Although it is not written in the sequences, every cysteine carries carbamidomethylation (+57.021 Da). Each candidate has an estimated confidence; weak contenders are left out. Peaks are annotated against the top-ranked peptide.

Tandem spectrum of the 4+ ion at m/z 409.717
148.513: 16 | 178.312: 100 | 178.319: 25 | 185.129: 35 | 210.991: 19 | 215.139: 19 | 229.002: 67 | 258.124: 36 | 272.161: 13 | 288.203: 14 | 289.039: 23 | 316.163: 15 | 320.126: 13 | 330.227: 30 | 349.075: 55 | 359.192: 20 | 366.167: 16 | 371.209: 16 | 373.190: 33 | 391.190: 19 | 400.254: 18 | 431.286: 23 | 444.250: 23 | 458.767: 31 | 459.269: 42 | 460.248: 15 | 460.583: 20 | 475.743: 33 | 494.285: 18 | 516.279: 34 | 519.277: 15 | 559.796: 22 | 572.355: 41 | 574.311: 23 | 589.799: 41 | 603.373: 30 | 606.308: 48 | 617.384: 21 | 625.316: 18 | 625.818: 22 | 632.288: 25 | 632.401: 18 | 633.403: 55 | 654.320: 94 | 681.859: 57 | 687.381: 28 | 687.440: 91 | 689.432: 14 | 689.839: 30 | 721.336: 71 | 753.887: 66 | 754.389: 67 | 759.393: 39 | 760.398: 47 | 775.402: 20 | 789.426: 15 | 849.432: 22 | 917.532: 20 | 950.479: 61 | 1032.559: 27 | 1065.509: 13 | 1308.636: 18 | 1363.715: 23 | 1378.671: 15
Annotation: 460.248 (y12+++), 330.227 (z3 +AKK), 459.269 (z4 +E), 572.355 (z5 +L), 687.381 (z6 +D), 458.767 (z8++ +KT), 516.279 (z9++ +D), 559.796 (z10++ +S), 625.316 (z11++ +M), 681.859 (z12++ +L), 258.124 (b2 +AW), 371.209 (b3 +L), 519.277 (c4), 606.308 (c5 +S), 721.336 (c6 +D), 849.432 (c7 +K), 950.479 (c8 +T), 475.743 (c8++), 1065.509 (c9 +D), 589.799 (c10++ +L), 654.320 (c11++ +E), 1378.671 (c12 +A), 689.839 (c12++), 753.887 (c13++ +K), 917.532 (z8+H), 1032.559 (z9+H), 1363.715 (z12+H), 460.583 (y12+++ isotope), 625.818 (z11++ isotope), 754.389 (c13++ isotope)
Leading candidate: AWLMSDKTDLEAKK
P(correct): 99%
Formula: C72H118N18O23S
Theoretical neutral mass: 1634.8338 Da
Matched intensity: 51%
From protein: Mannosyl-oligosaccharide 1,2-alpha-mannosidase IA (MAN1A1, P33908)
Position in protein: 422-435
Precursor neutral mass: 1634.839 Da

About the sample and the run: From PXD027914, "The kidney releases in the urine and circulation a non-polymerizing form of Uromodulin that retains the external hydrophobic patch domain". This one is from Homo sapiens. Conditions of this sample: method: Orbitrap Fusion Lumos, trypsin digest, EThcD. Protease used: trypsin. Fragmented by EThcD.